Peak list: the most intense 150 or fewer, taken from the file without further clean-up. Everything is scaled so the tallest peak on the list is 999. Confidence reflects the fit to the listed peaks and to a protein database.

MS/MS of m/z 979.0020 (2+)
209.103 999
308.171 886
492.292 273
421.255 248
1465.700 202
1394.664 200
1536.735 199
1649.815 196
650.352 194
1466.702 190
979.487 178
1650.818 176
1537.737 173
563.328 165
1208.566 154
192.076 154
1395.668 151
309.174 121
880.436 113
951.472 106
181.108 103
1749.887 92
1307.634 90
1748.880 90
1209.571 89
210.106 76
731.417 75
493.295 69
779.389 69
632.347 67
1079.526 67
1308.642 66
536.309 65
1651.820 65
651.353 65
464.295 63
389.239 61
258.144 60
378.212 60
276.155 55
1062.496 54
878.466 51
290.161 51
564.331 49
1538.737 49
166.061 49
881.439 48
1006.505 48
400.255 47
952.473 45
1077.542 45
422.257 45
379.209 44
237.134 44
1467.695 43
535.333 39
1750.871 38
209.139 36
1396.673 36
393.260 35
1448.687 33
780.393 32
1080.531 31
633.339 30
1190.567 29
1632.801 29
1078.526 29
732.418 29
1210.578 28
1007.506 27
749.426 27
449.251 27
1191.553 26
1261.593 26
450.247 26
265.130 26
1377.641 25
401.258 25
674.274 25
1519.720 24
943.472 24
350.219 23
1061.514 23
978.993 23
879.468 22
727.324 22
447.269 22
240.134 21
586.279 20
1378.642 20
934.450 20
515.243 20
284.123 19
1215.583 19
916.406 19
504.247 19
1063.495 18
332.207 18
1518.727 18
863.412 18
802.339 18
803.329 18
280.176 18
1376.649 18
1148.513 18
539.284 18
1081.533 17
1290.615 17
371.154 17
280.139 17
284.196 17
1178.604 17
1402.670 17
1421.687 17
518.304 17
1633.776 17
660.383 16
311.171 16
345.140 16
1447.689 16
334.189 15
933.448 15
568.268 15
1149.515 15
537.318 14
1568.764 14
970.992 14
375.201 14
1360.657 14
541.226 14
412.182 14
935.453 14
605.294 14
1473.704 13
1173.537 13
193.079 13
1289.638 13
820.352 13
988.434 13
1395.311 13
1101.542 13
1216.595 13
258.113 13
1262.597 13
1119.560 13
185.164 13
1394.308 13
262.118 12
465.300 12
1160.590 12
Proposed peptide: AHVLAASVEQATENFLEK
Probability: 99%
Formula: C86H137N23O29
Error: -3.0 ppm
Share of listed intensity explained: 84%
Backbone bonds with an ion: 16 of 17
Protein match: Catenin alpha-1 (CTNNA1, P35221)
Protein positions: 58-75
Species: Homo sapiens
Precursor neutral mass: 1955.989 Da
Assignments:
a2: 181.108
b2: 209.103
int(HV-CO): 209.139
b2 isotope: 210.106
int(HV): 237.134
y2-H2O: 258.144
int(NF): 262.118
y2: 276.155
a3: 280.176
int(VLA): 284.196
b3-H2O: 290.161
b3: 308.171
b3 isotope: 309.174
int(TEN): 345.140
int(HVL): 350.219
int(NFL): 375.201
y3: 389.239
a4: 393.260
b4: 421.255
b4 isotope: 422.257
a5: 464.295
a5 isotope: 465.300
b5: 492.292
b5 isotope: 493.295
y4-H2O: 518.304
a6: 535.333
y4: 536.309
b11(2+): 539.284
b6: 563.328
b6 isotope: 564.331
b7-H2O: 632.347
b7: 650.352
b7 isotope: 651.353
b8-H2O: 731.417
b8-H2O isotope: 732.418
b8: 749.426
y6: 779.389
y6 isotope: 780.393
y7-NH3: 863.412
b9: 878.466
b9 isotope: 879.468
y7: 880.436
y7 isotope: 881.439
y8-H2O: 933.448
y8-NH3: 934.450
y8-NH3 isotope: 935.453
y17(2+): 943.472
y8: 951.472
y8 isotope: 952.473
p(2+): 978.993
b10: 1006.505
b10 isotope: 1007.506
y9-H2O: 1061.514
y9-NH3: 1062.496
y9-NH3 isotope: 1063.495
b11: 1077.542
y9: 1079.526
y9 isotope: 1080.531
y9 2nd isotope: 1081.533
b12-H2O: 1160.590
b12: 1178.604
y10-H2O: 1190.567
y10-NH3: 1191.553
y10: 1208.566
y10 isotope: 1209.571
y10 2nd isotope: 1210.578
b13-H2O: 1289.638
b13-NH3: 1290.615
b13: 1307.634
b13 isotope: 1308.642
y12-H2O: 1376.649
y12-NH3: 1377.641
y12-NH3 isotope: 1378.642
y12: 1394.664
y12 isotope: 1395.668
y12 2nd isotope: 1396.673
b14: 1421.687
y13-H2O: 1447.689
y13-NH3: 1448.687
y13: 1465.700
y13 isotope: 1466.702
y13 2nd isotope: 1467.695
y14-H2O: 1518.727
y14-NH3: 1519.720
y14: 1536.735
y14 isotope: 1537.737
y14 2nd isotope: 1538.737
b15: 1568.764
y15-NH3: 1632.801
y15: 1649.815
y15 isotope: 1650.818
y15 2nd isotope: 1651.820
y16: 1748.880
y16 isotope: 1749.887

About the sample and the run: The sample was prepared from Homo sapiens. Sample conditions: material: retinal pigment epithelium, organelle-enriched fraction; clinical group: early AMD (Minnesota Grading System stage 2). The proteins were cleaved with trypsin. Acquired on Orbitrap Fusion Lumos.